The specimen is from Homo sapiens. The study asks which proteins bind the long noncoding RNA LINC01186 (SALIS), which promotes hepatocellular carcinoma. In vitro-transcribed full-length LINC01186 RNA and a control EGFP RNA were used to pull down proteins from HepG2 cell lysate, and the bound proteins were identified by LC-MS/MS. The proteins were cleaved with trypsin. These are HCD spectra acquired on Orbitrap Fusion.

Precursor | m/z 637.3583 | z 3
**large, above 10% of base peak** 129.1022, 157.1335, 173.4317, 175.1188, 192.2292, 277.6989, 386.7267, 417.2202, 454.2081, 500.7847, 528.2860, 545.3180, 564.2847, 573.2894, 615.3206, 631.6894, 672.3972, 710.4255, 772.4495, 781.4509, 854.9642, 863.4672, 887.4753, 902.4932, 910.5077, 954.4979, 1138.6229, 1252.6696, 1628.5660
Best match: AIQRLQAEIDNIKNQR
Reliability: confident
Mods: none
Calculated monoisotopic mass: 1909.0494 Da
Share of listed intensity explained: 64%
Backbone bonds with an ion: 9 of 15
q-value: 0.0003
Source protein: Keratin, type II cytoskeletal 7 (KRT7, P08729)
Protein positions: 314-329
Species: Homo sapiens
Order not shown by the fragments: A1-I2, Q3-Q6, A7-E8, N14-Q15
Identified fragments:
mz,ion
545.3180,y4+
910.5077,b8+
631.6894,parent-NH3+++
887.4753,y7+
157.1335,a2+
417.2202,y3+
386.7267,y6++
863.4672,y14++
772.4495,y6+
854.9642,y14-NH3++
500.7847,y8++
1138.6229,b10+
710.4255,b6+
1252.6696,b11+
175.1188,y1+
528.2860,y4-NH3+